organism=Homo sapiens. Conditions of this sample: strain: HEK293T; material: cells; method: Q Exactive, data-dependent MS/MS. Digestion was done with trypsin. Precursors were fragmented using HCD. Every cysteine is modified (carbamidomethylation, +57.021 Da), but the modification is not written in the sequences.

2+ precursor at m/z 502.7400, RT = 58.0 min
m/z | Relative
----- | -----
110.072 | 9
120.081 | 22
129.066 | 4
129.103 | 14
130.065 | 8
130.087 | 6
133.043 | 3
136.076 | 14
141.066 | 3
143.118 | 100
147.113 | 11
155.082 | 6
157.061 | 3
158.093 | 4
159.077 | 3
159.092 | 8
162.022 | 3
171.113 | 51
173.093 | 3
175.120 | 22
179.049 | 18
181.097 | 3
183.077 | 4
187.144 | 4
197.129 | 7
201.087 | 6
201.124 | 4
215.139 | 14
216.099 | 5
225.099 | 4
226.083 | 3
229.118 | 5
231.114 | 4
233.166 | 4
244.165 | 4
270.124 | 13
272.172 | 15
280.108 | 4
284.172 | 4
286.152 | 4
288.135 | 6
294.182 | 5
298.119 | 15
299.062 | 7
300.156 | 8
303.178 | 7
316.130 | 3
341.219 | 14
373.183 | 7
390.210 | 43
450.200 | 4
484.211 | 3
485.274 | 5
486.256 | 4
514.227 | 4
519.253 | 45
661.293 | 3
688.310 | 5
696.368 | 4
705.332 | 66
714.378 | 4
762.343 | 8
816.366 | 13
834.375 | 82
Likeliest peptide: AVEWESQR (good, 90%)
Modifications: none; Molecular formula: C43H65N13O15; Intensity explained: 64%; Bonds covered: 6 of 7; Neutral mass: 1003.465 Da
Annotation:
143.118	a2+
158.093	y1-NH3+
159.092	imm. W
171.113	b2+
175.120	y1+
201.124	int VE-CO
216.099	int SQ
229.118	int VE
286.152	y2-NH3+
288.135	int EW-CO
298.119	int EW-H2O
300.156	b3+
303.178	y2+
316.130	int EW
373.183	y3-NH3+
390.210	y3+
519.253	y4+
688.310	y5-NH3+
705.332	y5+
816.366	y6-H2O+
834.375	y6+